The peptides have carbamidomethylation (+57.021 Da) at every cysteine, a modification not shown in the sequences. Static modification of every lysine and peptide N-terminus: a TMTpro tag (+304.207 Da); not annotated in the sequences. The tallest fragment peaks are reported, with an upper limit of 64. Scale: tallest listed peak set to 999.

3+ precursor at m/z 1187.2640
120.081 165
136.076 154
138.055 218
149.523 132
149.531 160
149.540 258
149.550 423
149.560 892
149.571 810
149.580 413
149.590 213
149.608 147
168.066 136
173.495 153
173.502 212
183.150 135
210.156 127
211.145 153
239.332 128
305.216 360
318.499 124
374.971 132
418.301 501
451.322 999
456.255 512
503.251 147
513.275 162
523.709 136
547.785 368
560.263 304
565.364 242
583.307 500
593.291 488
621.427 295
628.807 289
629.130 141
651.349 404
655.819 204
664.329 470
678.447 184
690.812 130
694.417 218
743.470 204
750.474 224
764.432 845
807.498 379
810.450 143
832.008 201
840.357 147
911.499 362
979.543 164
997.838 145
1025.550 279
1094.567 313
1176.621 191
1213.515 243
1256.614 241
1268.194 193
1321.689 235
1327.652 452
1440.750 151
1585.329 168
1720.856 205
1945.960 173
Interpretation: SCVLFNCAALASQIAAEQNLDNDEGLK
P(correct): 0.90
PTMs: only the fixed ones; Formula: C139[13C]14H249N37[15N]4O51S2; Explained intensity: 34%; Bonds covered: 14 of 26; Protein match: Programmed cell death 6-interacting protein (Pdcd6ip, Q9WU78); Taxon: Mus musculus; Measured neutral mass: 3558.770 Da; Residues whose order the peaks leave open: S1-V3, C7-A8, A11-I14, A15-Q18, N19-L20, N22-D23, G25-L26
Interpreted peaks:
120.081 165 immonium F
136.076 154 unknown
138.055 218 unknown
149.523 132 unknown
149.531 160 unknown
149.540 258 unknown
149.550 423 unknown
149.560 892 unknown
149.571 810 unknown
149.580 413 unknown
149.590 213 unknown
149.608 147 unknown
168.066 136 unknown
173.495 153 unknown
173.502 212 unknown
183.150 135 unknown
210.156 127 unknown
211.145 153 unknown
239.332 128 unknown
305.216 360 intact tag
318.499 124 unknown
374.971 132 unknown
418.301 501 unknown
451.322 999 y1
456.255 512 unknown
503.251 147 unknown
513.275 162 unknown
523.709 136 unknown
547.785 368 y7^2+
560.263 304 unknown
565.364 242 unknown
583.307 500 unknown
593.291 488 unknown
621.427 295 y3
628.807 289 unknown
629.130 141 unknown
651.349 404 b3
655.819 204 unknown
664.329 470 unknown
678.447 184 unknown
690.812 130 unknown
694.417 218 unknown
743.470 204 unknown
750.474 224 y4
764.432 845 b4
807.498 379 unknown
810.450 143 unknown
832.008 201 unknown
840.357 147 unknown
911.499 362 b5
979.543 164 y6
997.838 145 unknown
1025.550 279 b6
1094.567 313 y7
1176.621 191 unknown
1213.515 243 unknown
1256.614 241 b8
1268.194 193 unknown
1321.689 235 y9
1327.652 452 b9
1440.750 151 b10
1585.329 168 unknown
1720.856 205 y13
1945.960 173 unknown

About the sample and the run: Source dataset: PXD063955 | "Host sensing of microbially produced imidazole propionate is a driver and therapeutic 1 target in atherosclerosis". This one is from Mus musculus. The peptides come from proteins digested with trypsin. Acquired on Orbitrap Fusion with HCD.